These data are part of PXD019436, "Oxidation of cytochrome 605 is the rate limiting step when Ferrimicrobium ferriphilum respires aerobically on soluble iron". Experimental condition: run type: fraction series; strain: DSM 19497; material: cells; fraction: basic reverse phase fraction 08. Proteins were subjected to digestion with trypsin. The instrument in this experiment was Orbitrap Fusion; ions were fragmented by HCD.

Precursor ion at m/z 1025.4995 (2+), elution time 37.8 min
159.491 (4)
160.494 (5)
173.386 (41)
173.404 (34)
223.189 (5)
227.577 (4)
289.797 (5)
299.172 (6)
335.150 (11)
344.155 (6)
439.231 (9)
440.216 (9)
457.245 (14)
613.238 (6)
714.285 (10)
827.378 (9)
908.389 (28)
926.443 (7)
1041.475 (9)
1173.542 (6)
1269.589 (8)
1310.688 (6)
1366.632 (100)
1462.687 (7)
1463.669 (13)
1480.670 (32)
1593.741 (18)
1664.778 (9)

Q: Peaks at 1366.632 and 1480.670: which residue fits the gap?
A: The observed gap, 114.038, agrees with the residue mass of asparagine (N), 114.043.

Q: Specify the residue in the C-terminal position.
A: Arginine, written R.

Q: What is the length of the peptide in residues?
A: 18 residues long.

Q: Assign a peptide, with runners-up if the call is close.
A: SAINALNPEVDVLTYDC(+57.02)R (confident)

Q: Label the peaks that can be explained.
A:
ion	m/z
y(11)	1366.632
y(12)	1480.670
y(13)	1593.741
b(5)	457.245
y(12)-NH3	1463.669
y(2)	335.150
y(5)	714.285
y(6)	827.378
y(14)	1664.778
b(5)-NH3	440.216
y(8)	1041.475
b(5)-H2O	439.231
y(10)	1269.589
y(12)-H2O	1462.687
y(7)	926.443
y(4)	613.238
internal AIN	299.172